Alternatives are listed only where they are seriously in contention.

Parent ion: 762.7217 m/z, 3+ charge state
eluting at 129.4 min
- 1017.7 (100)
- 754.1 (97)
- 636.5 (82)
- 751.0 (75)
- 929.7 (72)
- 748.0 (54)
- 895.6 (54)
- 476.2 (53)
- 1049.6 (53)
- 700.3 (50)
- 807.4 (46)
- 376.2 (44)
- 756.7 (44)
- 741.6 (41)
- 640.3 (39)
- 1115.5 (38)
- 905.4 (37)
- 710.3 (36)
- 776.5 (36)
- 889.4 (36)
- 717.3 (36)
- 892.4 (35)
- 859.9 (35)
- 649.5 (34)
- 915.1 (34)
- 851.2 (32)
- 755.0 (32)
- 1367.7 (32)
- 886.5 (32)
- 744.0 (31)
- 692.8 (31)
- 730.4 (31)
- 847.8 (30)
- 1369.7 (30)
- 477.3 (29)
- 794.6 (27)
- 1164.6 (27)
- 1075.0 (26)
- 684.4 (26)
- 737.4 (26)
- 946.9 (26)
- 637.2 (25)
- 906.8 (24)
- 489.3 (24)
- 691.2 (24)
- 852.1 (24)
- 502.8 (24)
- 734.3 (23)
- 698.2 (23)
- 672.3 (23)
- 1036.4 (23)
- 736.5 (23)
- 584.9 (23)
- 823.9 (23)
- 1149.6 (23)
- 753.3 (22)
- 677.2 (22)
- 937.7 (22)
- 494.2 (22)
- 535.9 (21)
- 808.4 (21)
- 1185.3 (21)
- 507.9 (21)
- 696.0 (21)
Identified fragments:
376.2  y1
502.8  y6(2+)
640.3  y3
710.3  b12(2+)
717.3  y10(2+)
754.1  b6 or y4
756.7  precursor-H2O(3+)
823.9  b14(2+)
859.9  y12(2+)
895.6  y13(2+)
905.4  b15(2+)
946.9  b16-H2O(2+)
1017.7  y15(2+)
1075.0  y16(2+)
What it could be:
  HDMLAWVNDSLHLNYTK(tmt)	0.99
Precursor error: -1.4 ppm; Intensity explained: 28%; Bonds covered: 10 of 16; Source protein: Microtubule-associated protein RP/EB family member 3 (MAPRE3, Q9UPY8); Protein positions: 18-34; Stretches of unproven order: M3-L4, W6-V7, N8-L11, L13-N14

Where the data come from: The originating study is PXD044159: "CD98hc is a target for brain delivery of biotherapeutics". Taxon: Homo sapiens. Digestion enzyme: trypsin. Setup: Orbitrap Fusion, CID. Low-resolution MS/MS; allow 0.5 m/z on fragment masses.